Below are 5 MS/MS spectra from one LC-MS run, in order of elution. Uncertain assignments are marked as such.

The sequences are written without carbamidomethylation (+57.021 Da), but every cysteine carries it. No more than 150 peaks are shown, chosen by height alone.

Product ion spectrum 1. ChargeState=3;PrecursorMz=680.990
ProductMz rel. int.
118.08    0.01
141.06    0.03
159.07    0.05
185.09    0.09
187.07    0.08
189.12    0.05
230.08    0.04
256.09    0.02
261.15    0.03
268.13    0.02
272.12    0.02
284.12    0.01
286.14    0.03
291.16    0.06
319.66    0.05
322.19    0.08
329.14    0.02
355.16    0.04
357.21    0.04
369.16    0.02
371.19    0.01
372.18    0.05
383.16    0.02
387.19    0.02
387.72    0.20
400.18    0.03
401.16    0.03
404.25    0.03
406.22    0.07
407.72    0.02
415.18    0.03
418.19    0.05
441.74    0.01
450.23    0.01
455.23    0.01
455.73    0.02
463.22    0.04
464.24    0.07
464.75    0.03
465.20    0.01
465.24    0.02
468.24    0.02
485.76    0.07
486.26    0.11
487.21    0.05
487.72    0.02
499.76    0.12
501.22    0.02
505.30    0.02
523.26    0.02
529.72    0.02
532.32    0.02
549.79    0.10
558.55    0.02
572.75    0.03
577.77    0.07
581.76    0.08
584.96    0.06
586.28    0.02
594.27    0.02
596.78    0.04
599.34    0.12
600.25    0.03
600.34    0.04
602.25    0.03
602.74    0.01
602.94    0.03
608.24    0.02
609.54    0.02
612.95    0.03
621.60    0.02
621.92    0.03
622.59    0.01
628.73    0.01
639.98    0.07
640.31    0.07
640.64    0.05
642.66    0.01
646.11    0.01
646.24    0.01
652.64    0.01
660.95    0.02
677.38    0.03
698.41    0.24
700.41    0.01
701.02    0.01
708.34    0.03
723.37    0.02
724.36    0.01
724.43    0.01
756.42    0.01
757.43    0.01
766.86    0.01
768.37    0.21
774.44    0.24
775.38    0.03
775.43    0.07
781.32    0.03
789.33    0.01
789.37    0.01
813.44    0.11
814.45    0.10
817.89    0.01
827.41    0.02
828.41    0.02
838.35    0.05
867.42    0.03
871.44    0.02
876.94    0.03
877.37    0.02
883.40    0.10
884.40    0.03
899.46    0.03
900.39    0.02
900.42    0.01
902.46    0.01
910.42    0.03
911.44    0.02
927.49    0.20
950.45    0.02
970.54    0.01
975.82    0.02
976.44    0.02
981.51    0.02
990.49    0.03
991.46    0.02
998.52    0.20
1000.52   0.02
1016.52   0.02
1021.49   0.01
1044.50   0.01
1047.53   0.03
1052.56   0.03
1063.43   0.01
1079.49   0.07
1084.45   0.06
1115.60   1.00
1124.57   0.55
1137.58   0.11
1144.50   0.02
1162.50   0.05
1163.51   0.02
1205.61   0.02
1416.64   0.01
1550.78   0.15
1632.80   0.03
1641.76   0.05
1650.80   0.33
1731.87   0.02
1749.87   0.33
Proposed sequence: unassigned

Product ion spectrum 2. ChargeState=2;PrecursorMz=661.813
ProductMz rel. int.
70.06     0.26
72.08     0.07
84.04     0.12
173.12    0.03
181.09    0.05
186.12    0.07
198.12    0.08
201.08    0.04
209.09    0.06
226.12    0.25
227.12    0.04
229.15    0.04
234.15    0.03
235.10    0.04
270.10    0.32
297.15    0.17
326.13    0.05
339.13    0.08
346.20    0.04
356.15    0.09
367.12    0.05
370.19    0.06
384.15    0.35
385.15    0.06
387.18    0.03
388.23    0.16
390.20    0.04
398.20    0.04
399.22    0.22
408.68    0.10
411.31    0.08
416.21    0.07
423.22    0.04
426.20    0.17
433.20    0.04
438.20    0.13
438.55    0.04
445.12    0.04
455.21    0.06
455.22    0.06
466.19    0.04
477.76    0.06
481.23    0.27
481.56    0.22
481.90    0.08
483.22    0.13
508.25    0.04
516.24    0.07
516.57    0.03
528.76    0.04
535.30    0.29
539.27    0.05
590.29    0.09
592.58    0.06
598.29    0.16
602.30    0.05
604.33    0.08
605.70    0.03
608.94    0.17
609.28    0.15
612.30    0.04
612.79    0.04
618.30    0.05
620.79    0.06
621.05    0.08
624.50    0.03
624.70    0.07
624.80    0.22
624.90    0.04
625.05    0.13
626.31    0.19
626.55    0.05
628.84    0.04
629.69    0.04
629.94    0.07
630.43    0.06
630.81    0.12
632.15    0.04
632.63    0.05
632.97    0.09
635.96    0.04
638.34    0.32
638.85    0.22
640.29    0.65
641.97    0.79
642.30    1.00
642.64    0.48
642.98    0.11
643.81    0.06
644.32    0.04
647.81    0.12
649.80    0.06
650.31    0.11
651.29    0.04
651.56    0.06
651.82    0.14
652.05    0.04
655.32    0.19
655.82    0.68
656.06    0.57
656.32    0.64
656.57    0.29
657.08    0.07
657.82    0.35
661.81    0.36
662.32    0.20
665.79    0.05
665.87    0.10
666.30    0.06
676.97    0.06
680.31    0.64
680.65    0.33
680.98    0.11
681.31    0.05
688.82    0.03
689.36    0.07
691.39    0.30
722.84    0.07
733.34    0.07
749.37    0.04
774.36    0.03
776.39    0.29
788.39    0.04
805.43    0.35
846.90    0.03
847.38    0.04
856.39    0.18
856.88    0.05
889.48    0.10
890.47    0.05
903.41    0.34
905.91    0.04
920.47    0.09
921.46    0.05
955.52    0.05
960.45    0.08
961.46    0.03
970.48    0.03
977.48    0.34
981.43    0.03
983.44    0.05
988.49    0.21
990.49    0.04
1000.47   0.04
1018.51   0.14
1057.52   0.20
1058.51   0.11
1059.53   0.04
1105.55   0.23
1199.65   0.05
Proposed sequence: unknown

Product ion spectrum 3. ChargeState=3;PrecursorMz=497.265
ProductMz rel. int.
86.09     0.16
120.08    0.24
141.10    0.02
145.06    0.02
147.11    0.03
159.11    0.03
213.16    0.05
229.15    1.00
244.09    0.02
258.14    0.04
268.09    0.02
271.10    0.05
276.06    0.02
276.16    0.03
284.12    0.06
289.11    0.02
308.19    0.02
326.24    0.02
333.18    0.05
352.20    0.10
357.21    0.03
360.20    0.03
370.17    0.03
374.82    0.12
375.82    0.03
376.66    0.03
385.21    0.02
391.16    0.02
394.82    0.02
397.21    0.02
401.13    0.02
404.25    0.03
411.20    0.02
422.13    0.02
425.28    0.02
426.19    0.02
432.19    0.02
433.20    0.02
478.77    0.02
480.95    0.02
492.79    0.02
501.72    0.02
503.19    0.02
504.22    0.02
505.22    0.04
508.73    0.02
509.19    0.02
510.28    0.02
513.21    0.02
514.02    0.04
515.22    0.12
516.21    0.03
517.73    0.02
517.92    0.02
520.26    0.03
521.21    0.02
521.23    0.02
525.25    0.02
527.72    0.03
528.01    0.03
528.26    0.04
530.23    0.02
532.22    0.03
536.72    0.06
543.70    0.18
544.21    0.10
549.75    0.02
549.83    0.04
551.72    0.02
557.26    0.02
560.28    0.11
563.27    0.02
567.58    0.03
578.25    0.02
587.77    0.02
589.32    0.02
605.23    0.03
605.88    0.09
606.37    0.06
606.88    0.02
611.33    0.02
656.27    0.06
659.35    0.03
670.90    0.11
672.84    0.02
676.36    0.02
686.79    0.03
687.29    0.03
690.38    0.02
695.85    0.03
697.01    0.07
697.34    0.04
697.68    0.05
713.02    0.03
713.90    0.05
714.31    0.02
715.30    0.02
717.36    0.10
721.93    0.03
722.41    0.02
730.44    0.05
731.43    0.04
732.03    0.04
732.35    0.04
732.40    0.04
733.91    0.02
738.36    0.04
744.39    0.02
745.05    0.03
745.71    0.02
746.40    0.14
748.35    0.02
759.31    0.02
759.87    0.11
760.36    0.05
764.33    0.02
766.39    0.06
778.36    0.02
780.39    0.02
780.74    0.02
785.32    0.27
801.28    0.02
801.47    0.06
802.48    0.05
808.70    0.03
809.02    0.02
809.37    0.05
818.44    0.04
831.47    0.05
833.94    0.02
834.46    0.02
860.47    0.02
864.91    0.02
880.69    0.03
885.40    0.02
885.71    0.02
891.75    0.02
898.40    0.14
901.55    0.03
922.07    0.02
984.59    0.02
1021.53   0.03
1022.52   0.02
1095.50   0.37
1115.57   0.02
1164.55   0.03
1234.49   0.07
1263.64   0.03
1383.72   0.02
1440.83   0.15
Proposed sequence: no reliable match

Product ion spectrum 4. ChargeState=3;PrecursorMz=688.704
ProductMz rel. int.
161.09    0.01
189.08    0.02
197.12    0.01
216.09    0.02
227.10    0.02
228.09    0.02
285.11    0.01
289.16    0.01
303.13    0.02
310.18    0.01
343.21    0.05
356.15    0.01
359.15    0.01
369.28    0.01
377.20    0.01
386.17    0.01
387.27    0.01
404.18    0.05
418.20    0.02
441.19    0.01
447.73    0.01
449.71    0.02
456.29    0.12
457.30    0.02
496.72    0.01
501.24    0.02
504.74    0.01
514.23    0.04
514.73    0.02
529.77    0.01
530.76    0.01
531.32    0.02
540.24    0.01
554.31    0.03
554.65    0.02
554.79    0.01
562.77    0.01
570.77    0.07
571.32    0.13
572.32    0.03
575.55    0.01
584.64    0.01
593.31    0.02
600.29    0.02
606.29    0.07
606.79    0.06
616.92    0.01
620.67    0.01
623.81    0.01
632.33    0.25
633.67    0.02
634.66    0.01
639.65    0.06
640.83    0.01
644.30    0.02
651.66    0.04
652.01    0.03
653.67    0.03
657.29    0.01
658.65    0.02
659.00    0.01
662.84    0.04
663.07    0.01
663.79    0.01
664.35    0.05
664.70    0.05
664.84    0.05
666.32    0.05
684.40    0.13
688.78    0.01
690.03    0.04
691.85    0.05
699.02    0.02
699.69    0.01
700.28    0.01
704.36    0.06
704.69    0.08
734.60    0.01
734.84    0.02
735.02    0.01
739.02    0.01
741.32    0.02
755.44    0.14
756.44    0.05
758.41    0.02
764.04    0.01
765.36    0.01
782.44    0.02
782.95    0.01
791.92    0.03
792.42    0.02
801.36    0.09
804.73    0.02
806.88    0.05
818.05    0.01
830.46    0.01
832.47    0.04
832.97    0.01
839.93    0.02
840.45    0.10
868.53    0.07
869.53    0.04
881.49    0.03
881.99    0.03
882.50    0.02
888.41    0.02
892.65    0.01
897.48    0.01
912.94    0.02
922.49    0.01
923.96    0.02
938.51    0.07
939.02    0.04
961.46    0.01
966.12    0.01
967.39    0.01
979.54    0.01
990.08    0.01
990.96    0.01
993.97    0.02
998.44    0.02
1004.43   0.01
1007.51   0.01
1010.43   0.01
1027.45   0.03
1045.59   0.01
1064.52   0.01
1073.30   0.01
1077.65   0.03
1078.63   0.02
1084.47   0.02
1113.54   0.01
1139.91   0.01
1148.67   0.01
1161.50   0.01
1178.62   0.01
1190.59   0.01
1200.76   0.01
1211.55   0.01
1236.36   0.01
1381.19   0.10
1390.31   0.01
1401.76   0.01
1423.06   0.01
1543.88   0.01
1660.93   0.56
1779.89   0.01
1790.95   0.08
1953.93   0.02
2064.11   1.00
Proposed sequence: unknown

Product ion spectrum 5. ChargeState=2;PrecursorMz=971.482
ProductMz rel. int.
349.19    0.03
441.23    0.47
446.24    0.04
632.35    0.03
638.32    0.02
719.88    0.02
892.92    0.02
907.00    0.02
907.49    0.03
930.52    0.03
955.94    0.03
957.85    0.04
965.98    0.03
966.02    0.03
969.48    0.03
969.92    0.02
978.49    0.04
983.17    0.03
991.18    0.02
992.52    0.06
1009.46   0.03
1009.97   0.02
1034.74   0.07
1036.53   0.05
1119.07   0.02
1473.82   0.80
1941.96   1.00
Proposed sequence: VSFGSAYNNWAISVPAMK
Match confidence: possible
Assigned peaks:
y3	349.19
y4	446.24
y6	632.35
parent	1941.96

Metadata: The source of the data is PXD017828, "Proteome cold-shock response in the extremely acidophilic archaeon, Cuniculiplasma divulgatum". organism=Cuniculiplasma divulgatum. The study asks how the acidophilic archaeon Cuniculiplasma divulgatum responds to a short cold shock. Triplicate exponential cultures grown at 37 °C were split; one half was placed at 0 °C for 3 h while the other half stayed at 37 °C, and intracellular proteomes were compared by label-free quantification. The sample: strain: S5 (JCM 30642T); material: cells; medium: modified DSMZ medium 88. Protein digestion was performed with trypsin.